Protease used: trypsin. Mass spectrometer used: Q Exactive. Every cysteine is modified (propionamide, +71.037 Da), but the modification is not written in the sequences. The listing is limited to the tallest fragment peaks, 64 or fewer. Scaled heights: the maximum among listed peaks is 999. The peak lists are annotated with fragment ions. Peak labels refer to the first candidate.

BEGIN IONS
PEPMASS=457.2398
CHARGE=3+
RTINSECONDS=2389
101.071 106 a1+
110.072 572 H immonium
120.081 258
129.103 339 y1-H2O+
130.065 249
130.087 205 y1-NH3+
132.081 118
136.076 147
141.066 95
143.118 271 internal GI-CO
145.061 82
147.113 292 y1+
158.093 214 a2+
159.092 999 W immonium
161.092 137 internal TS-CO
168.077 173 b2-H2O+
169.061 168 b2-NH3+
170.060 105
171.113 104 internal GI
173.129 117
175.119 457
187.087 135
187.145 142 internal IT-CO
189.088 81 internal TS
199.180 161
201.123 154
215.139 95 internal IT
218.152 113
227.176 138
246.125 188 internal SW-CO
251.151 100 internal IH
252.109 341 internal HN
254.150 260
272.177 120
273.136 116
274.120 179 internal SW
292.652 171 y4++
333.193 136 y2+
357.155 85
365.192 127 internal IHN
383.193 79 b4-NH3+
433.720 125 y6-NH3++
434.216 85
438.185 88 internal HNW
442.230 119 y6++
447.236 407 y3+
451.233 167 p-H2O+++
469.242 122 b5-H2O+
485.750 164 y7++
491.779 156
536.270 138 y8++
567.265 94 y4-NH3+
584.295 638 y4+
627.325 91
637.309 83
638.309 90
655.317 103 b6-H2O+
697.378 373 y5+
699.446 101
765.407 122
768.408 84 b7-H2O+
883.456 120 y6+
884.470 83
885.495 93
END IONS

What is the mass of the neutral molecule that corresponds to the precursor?
1368.698 Da; that is (m/z − 1.00728) times 3.

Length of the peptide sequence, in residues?
11 residues.

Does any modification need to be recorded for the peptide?
No, none to report.

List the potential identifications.
QGITSWIHNWK
How sure: 99%

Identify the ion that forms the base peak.
Ion W immonium is the peak at m/z 159.092: the immonium ion of tryptophan.

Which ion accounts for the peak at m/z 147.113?
The peak at m/z 147.113 is the ion y1+, which here means the last residue (K), charge 1+.

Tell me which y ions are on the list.
y1, y2, y3, y4, y5, y6, y7 and y8.

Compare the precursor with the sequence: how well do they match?
Since the calculated m/z is 457.2386, the error works out to +2.7 ppm.